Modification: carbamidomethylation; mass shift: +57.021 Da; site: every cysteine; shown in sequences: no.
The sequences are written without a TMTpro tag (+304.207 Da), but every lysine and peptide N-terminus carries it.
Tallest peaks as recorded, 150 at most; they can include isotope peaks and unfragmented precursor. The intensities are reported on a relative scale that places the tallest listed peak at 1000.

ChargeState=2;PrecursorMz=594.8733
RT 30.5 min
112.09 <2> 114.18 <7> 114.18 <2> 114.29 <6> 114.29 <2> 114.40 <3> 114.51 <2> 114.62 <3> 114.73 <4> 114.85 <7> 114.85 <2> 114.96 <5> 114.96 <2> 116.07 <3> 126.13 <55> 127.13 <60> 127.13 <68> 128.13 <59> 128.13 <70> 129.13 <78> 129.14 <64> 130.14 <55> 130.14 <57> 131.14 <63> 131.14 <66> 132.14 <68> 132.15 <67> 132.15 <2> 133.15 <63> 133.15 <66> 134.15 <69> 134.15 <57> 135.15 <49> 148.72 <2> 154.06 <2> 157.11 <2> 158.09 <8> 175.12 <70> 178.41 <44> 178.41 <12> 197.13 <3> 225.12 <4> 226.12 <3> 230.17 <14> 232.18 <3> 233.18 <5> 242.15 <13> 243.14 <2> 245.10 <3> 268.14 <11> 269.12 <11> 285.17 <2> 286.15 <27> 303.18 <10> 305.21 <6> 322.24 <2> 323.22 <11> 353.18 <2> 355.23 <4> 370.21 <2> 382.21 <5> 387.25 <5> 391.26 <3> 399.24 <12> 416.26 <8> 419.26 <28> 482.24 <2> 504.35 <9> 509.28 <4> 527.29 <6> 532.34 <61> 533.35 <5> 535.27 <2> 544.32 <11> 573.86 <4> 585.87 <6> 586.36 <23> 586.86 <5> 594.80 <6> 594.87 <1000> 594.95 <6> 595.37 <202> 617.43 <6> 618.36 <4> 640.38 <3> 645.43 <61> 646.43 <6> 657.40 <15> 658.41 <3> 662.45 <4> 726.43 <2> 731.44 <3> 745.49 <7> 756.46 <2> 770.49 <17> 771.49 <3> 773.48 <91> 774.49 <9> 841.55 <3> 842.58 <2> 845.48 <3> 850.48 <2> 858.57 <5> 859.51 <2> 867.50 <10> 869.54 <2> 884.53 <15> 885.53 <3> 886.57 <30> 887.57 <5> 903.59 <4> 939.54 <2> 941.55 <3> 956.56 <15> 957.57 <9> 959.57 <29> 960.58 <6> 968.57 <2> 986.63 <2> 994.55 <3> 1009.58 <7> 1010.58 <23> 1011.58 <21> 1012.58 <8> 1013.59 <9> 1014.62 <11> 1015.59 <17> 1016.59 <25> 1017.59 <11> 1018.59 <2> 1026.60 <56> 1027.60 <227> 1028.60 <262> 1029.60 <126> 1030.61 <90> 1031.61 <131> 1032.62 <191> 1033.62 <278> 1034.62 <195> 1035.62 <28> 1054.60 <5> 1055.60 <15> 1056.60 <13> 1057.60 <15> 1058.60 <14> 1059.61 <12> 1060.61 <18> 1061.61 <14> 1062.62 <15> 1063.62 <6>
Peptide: NLLQIQR
Match confidence: favoured
Other contenders: LNLQLQR (outside chance)
Neutral mass: 1187.732 Da
Ions assigned, assuming the first: y1+ (175.12), y2+ (303.18), y3+ (416.26), y4+ (544.32), y5+ (657.40), y6+ (770.49), b1+ (419.26), b2+ (532.34), b3+ (645.43), b4+ (773.48), b5+ (886.57), b6+ (1014.62), y1-H2O+ (157.11), y1-NH3+ (158.09), y2-H2O+ (285.17), y2-NH3+ (286.15), y3-NH3+ (399.24), y4-NH3+ (527.29), y5-NH3+ (640.38), b4-NH3+ (756.46), b5-NH3+ (869.54), a1+ (391.26), a2+ (504.35), a3+ (617.43), a4+ (745.49), a5+ (858.57), a6+ (986.63), prec-H2O++ (585.87), prec-NH3++ (586.36), prec++ (594.87), internal LLQ (355.23), internal QIQ (370.21), immonium R-NH3 (112.09), tag ion (305.21), tag reporter (126.13), tag reporter (127.13), tag reporter (127.13), tag reporter (128.13), tag reporter (128.13), tag reporter (129.13), tag reporter (129.14), tag reporter (130.14), tag reporter (130.14), tag reporter (131.14), tag reporter (131.14), tag reporter (132.14), tag reporter (132.15), tag reporter (132.15), tag reporter (133.15), tag reporter (133.15), tag reporter (134.15), tag reporter (134.15), tag reporter (135.15), b2+ isotope (533.35), prec-NH3++ isotope (586.86), prec++ isotope (595.37), b3+ isotope (646.43), y5+ isotope (658.41), y6+ isotope (771.49), b4+ isotope (774.49), b5+ isotope (887.57)

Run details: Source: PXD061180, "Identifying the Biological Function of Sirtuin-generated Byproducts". The sample under study is from Homo sapiens. Experimental condition: strain: HCT116; material: cell lysate; extract: soluble fraction after 48-58 °C heat gradient; multiplexed treatments: water control, O-acetyl-ADP-ribose, ADP-ribose, nicotinamide, NAD, AMP (1 mM each). The proteins were cleaved with trypsin. Instrument used: Orbitrap Fusion Lumos. Fragmentation used: HCD.